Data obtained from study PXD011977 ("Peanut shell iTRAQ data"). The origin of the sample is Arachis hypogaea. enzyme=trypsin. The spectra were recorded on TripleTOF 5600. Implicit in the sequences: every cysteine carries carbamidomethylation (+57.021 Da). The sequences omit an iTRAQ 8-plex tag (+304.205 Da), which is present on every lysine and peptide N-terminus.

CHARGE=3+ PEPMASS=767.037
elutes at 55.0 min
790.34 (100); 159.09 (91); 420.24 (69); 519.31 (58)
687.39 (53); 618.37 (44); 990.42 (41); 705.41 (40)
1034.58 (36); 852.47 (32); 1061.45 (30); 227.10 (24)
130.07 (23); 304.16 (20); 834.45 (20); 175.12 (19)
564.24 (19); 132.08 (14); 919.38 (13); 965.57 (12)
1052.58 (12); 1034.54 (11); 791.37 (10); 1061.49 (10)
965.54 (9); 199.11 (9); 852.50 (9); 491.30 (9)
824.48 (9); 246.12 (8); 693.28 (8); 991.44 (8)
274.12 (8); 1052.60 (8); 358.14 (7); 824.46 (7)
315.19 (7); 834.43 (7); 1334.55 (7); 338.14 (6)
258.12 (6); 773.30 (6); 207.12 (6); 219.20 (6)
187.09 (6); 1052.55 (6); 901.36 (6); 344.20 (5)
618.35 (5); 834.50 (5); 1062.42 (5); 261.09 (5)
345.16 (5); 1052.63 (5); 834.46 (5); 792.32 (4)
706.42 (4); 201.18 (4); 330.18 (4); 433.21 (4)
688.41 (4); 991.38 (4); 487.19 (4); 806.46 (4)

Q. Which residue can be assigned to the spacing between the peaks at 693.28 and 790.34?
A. A difference of 97.06 is observed; it matches proline (P), residue mass 97.05.

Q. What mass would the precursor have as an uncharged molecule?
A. 2298.089 Da, the result of (m/z minus 1.00728) times 3.

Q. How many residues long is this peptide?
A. Its length is 17 residues.

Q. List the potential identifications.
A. {"DVVSFLSWAAEPEMEER": "99%"}

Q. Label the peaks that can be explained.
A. 175.12 y1; 246.12 int SW-CO; 258.12 int WA; 261.09 int EM; 274.12 int SW; 304.16 y2; 338.14 y5-H2O 2+; 358.14 int PEM; 420.24 b1; 433.21 y3; 487.19 y8-NH3 2+; 491.30 a2; 519.31 b2; 564.24 y4; 618.37 b3; 687.39 b4-H2O; 693.28 y5; 705.41 b4; 773.30 y6-NH3; 790.34 y6; 824.48 a5; 834.46 b5-H2O; 852.47 b5; 901.36 y7-H2O; 919.38 y7; 965.57 b6; 990.42 y8; 1034.58 b7-H2O; 1052.60 b7; 1061.45 y9; 1334.55 y11

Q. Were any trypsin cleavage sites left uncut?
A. Count: 0.